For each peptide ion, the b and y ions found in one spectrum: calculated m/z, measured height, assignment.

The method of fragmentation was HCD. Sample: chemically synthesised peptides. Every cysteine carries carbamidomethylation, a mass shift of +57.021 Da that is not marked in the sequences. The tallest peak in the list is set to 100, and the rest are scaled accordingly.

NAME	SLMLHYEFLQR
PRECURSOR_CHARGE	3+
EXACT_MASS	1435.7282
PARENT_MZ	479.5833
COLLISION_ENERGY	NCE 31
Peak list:
1) 175.119 ; intensité 8 [y(1)]
2) 201.123 ; intensité 17 [b(2)]
3) 208.634 ; intensité 1 [y(3)(2+)]
4) 282.169 ; intensité 1 [y(4)(2+)]
5) 303.178 ; intensité 7 [y(2)]
6) 332.164 ; intensité 1 [b(3)]
7) 373.189 ; intensité 1 [b(6)(2+)]
8) 416.262 ; intensité 9 [y(3)]
9) 428.222 ; intensité 1 [y(6)(2+)]
10) 445.248 ; intensité 1 [b(4)]
11) 496.751 ; intensité 100 [y(7)(2+)]
12) 553.293 ; intensité 15 [y(8)(2+)]
13) 563.330 ; intensité 19 [y(4)]
14) 582.307 ; intensité 1 [b(5)]
15) 618.813 ; intensité 32 [y(9)(2+)]
16) 675.355 ; intensité 6 [y(10)(2+)]
17) 692.373 ; intensité 29 [y(5)]
18) 745.370 ; intensité 1 [b(6)]
19) 855.436 ; intensité 63 [y(6)]
20) 874.413 ; intensité 1 [b(7)]
21) 992.495 ; intensité 16 [y(7)]
22) 1021.481 ; intensité 1 [b(8)]
23) 1105.579 ; intensité 3 [y(8)]

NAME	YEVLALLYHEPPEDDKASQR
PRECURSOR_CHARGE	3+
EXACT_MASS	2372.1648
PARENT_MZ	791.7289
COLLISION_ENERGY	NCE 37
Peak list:
1) 175.119 ; intensité 11 [y(1)]
2) 293.113 ; intensité 100 [b(2)]
3) 295.174 ; intensité 1 [y(5)(2+)]
4) 303.178 ; intensité 3 [y(2)]
5) 352.688 ; intensité 2 [y(6)(2+)]
6) 390.210 ; intensité 4 [y(3)]
7) 392.182 ; intensité 21 [b(3)]
8) 461.247 ; intensité 9 [y(4)]
9) 505.266 ; intensité 2 [b(4)]
10) 523.249 ; intensité 13 [y(9)(2+)]
11) 571.775 ; intensité 32 [y(10)(2+)]
12) 576.303 ; intensité 4 [b(5)]
13) 589.342 ; intensité 32 [y(5)]
14) 689.387 ; intensité 2 [b(6)]
15) 704.369 ; intensité 19 [y(6)]
16) 704.826 ; intensité 4 [y(12)(2+)]
17) 786.358 ; intensité 3 [y(13)(2+)]
18) 819.396 ; intensité 8 [y(7)]
19) 842.900 ; intensité 1 [y(14)(2+)]
20) 899.442 ; intensité 2 [y(15)(2+)]
21) 934.961 ; intensité 3 [y(16)(2+)]
22) 948.438 ; intensité 5 [y(8)]
23) 991.503 ; intensité 3 [y(17)(2+)]
24) 992.489 ; intensité 2 [b(17)(2+)]
25) 1041.037 ; intensité 2 [y(18)(2+)]
26) 1045.491 ; intensité 15 [y(9)]
27) 1142.544 ; intensité 94 [y(10)]
28) 1271.586 ; intensité 13 [y(11)]
29) 1408.645 ; intensité 10 [y(12)]
30) 1571.708 ; intensité 4 [y(13)]
31) 1684.792 ; intensité 1 [y(14)]

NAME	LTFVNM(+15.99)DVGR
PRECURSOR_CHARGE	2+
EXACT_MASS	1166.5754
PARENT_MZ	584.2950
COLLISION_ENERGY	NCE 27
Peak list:
1) 175.119 ; intensité 11 [y(1)]
2) 215.139 ; intensité 47 [b(2)]
3) 232.140 ; intensité 15 [y(2)]
4) 331.209 ; intensité 12 [y(3)]
5) 354.161 ; intensité 13 [y(6)(2+)]
6) 362.207 ; intensité 14 [b(3)]
7) 403.695 ; intensité 6 [y(7)(2+)]
8) 446.236 ; intensité 12 [y(4)]
9) 461.276 ; intensité 6 [b(4)]
10) 477.229 ; intensité 74 [y(8)(2+)]
11) 527.753 ; intensité 26 [y(9)(2+)]
12) 593.271 ; intensité 16 [y(5)]
13) 707.314 ; intensité 100 [y(6)]
14) 806.383 ; intensité 61 [y(7)]
15) 953.451 ; intensité 66 [y(8)]
16) 1054.499 ; intensité 9 [y(9)]

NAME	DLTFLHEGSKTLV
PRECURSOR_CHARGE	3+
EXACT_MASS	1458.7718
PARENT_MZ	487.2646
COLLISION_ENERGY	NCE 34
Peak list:
1) 118.086 ; intensité 32 [y(1)]
2) 229.118 ; intensité 88 [b(2)]
3) 231.170 ; intensité 61 [y(2)]
4) 330.166 ; intensité 11 [b(3)]
5) 332.218 ; intensité 6 [y(3)]
6) 435.738 ; intensité 100 [y(8)(2+)]
7) 460.313 ; intensité 5 [y(4)]
8) 492.280 ; intensité 46 [y(9)(2+)]
9) 547.345 ; intensité 4 [y(5)]
10) 565.814 ; intensité 28 [y(10)(2+)]
11) 604.366 ; intensité 18 [y(6)]
12) 616.338 ; intensité 70 [y(11)(2+)]
13) 672.880 ; intensité 1 [y(12)(2+)]
14) 733.409 ; intensité 19 [y(7)]
15) 870.468 ; intensité 23 [y(8)]
16) 983.552 ; intensité 8 [y(9)]

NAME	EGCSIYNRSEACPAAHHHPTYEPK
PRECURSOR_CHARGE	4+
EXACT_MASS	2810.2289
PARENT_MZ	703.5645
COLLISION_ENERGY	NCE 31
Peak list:
1) 147.113 ; intensité 13 [y(1)]
2) 187.108 ; intensité 4 [y(3)(2+)]
3) 244.166 ; intensité 74 [y(2)]
4) 347.102 ; intensité 7 [b(3)]
5) 373.208 ; intensité 4 [y(3)]
6) 434.134 ; intensité 5 [b(4)]
7) 462.230 ; intensité 6 [y(12)(3+)]
8) 504.749 ; intensité 11 [y(8)(2+)]
9) 536.271 ; intensité 6 [y(4)]
10) 573.278 ; intensité 8 [y(9)(2+)]
11) 608.797 ; intensité 5 [y(10)(2+)]
12) 637.319 ; intensité 5 [y(5)]
13) 644.315 ; intensité 10 [y(11)(2+)]
14) 663.311 ; intensité 10 [y(17)(3+)]
15) 692.841 ; intensité 53 [y(12)(2+)]
16) 701.326 ; intensité 23 [y(18)(3+)]
17) 734.372 ; intensité 36 [y(6)]
18) 755.680 ; intensité 100 [y(19)(3+)]
19) 772.857 ; intensité 8 [y(13)(2+)]
20) 793.375 ; intensité 36 [y(20)(3+)]
21) 808.375 ; intensité 11 [y(14)(2+)]
22) 822.385 ; intensité 40 [y(21)(3+)]
23) 871.431 ; intensité 18 [y(7)]
24) 875.729 ; intensité 10 [y(22)(3+)]
25) 894.736 ; intensité 6 [y(23)(3+)]
26) 902.380 ; intensité 8 [b(16)(2+)]
27) 1008.490 ; intensité 11 [y(8)]

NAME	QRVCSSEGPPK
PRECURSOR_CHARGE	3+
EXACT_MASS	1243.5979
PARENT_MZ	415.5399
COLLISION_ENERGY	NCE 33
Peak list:
1) 147.113 ; intensité 42 [y(1)]
2) 244.166 ; intensité 77 [y(2)]
3) 285.167 ; intensité 26 [b(2)]
4) 341.218 ; intensité 80 [y(3)]
5) 384.235 ; intensité 46 [b(3)]
6) 398.240 ; intensité 100 [y(4)]
7) 527.282 ; intensité 37 [y(5)]
8) 544.266 ; intensité 21 [b(4)]
9) 558.777 ; intensité 16 [y(10)(2+)]
10) 614.314 ; intensité 80 [y(6)]
11) 701.346 ; intensité 34 [y(7)]